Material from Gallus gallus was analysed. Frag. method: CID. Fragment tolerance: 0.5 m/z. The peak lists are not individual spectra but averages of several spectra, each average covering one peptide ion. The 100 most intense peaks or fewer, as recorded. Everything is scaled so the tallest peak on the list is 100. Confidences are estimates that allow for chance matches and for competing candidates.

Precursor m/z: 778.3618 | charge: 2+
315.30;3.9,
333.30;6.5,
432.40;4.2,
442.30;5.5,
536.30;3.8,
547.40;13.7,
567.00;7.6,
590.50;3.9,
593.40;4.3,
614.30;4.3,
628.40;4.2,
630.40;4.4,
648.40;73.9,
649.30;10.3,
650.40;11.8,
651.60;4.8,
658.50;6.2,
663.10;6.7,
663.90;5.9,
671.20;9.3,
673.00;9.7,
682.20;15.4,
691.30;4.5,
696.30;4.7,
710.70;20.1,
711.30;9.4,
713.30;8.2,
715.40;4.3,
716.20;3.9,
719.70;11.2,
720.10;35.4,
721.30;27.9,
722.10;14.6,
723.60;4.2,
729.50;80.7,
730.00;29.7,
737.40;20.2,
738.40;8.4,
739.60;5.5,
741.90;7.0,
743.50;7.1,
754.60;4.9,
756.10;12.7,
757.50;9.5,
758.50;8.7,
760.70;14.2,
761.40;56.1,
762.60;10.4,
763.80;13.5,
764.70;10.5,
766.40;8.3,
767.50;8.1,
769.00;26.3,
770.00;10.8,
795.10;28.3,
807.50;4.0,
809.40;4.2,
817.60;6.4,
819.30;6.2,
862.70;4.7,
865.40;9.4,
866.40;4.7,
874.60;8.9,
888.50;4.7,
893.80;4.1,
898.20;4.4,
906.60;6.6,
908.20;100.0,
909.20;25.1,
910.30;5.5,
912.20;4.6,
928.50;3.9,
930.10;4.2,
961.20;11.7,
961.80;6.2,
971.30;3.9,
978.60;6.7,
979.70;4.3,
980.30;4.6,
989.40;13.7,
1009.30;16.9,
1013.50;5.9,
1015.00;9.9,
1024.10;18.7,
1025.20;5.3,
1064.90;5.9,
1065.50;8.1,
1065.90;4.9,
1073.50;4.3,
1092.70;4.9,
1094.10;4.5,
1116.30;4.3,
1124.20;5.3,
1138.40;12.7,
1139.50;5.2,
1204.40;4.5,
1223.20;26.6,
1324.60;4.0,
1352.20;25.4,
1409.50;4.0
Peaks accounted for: {"547.40": "y5", "648.40": "y6", "761.40": "y7", "874.60": "y8", "989.40": "y9", "567.00": "b4", "682.20": "b5", "795.10": "b6", "908.20": "b7", "1009.30": "b8", "1409.50": "b12", "971.30": "y9-H2O", "649.30": "y6 isotope", "762.60": "y7 isotope", "909.20": "b7 isotope"}
Best candidate: Q[Gln->pyro-Glu]EYYDLITDVEGK (prob. 0.99)
Mods: cyclisation to pyroglutamate on Q1 | Calculated mass: 1554.7090 Da | Explained intensity: 33% | Bond coverage: 6 of 12 | Order not shown by the fragments: Q1-Y4, D9-G12